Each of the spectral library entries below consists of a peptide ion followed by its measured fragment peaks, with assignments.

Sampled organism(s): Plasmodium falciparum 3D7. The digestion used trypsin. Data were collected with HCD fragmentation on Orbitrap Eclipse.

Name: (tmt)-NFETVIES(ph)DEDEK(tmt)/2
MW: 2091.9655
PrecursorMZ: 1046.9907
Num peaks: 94
110.071 7
120.081 3 immonium F
136.076 7
155.126 1
156.123 2
158.136 1
159.133 2
173.150 7
175.156 4
176.160 6
181.582 5
185.056 1
186.153 6
188.160 11
201.123 1 internal TV
213.087 1
226.082 1
229.167 3
229.186 1
230.170 100 tag ion
245.077 1 internal DE
247.197 4
248.181 3
273.212 2
277.118 1 internal FE
296.088 1
299.192 1
313.244 2
315.259 1
316.218 10 a1
330.271 2
331.217 2
344.213 31 b1
345.197 2
359.213 2
360.156 2 internal FET-18
376.276 25 y1
378.166 1 internal FET
386.260 2
393.234 1
400.240 1
425.130 1
463.287 11 a2
466.776 2
473.254 1
487.308 4 y2-18
490.319 2
491.281 12 b2
505.318 19 y2
529.282 1
566.324 2
575.305 1
589.303 3
592.329 7 a3
603.298 1 b3-17
620.324 21 b3
658.324 1
677.345 4
690.874 1
691.376 1
693.377 6 a4
702.386 2
703.361 7 b4-18
721.371 21 b4
731.377 2 y4-18
748.418 1
749.387 5 y4
772.367 1
774.434 2
776.416 2
792.445 5 a5
802.429 4 b5-18
804.416 1
820.440 11 b5
864.413 2 y5
870.343 1
933.435 3 y6-98
933.524 4 b6
951.447 1
989.497 1
998.501 7
1007.505 3
1062.476 4 y7-98
1062.565 1 b7
1063.568 2
1175.563 3 y8-98
1176.563 4 y8-98 13C
1194.573 1
1246.616 1 b9-98
1247.613 1 b9-98 13C
1275.628 2
1376.675 2
1491.683 2
1838.859 1
Reliability: secure

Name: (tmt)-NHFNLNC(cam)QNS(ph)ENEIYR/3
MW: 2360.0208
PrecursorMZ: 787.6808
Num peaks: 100
110.071 22 immonium H
120.081 59 immonium F
133.043 8 immonium C(cam)
136.076 18 immonium Y
158.092 5 y1-17
173.149 4
175.119 24 y1
175.156 3
176.160 4
178.064 4
181.061 3
181.583 5
183.113 3
188.160 4
198.087 3
199.071 4
200.139 6 internal NL-28
206.092 5
217.097 3
226.082 5 internal EN-18
227.142 17
228.134 5 internal NL
230.170 60 tag ion
241.140 19 b2(2+)
244.093 7 internal EN
247.197 5
248.181 3
262.119 8 internal FN
273.212 3
275.081 4 internal NC(cam)
289.096 3 internal C(cam)Q
295.104 4
299.192 3
300.676 6
313.114 5
314.674 16 b3(2+)
316.218 7 a1
321.156 12 y2-17
338.182 20 y2
344.213 47 b1
349.184 9
357.698 11
359.213 5
362.690 4 b4-18(2+)
363.182 6 b4-17(2+)
371.695 61 b4(2+)
376.276 27
405.727 3
414.240 4
424.146 3
428.238 9 b5(2+)
436.250 4
442.157 5
451.266 15 y3
453.277 34 a2
461.251 3
462.748 3
464.245 5 b2-17
476.746 6 b6-17(2+)
481.272 100 b2
485.259 5 b6(2+)
489.360 11
507.288 4
550.330 5
556.200 3
562.298 5 y4-18
565.274 3 b7(2+)
576.308 3
580.309 7 y4
600.345 9 a3
618.403 6
628.340 23 b3
645.367 3
677.327 4 y5-17
694.352 16 y5
700.391 5
700.892 6
714.389 4 a4
742.383 27 b4
749.924 3
750.426 4
765.363 3
805.383 5 y6-18
823.394 8 y6
827.471 6 a5
855.467 6 b5
892.415 13 y7-98
910.426 3
952.483 3 b6-17
969.510 9 b6
989.433 7
1006.458 21 y8-98
1100.474 3
1116.500 3
1117.492 9
1134.516 4 y9-98
1135.514 5 y9-98 13C
1294.545 5 y10-98
1295.548 6 y10-98 13C
1409.590 4
Reliability: secure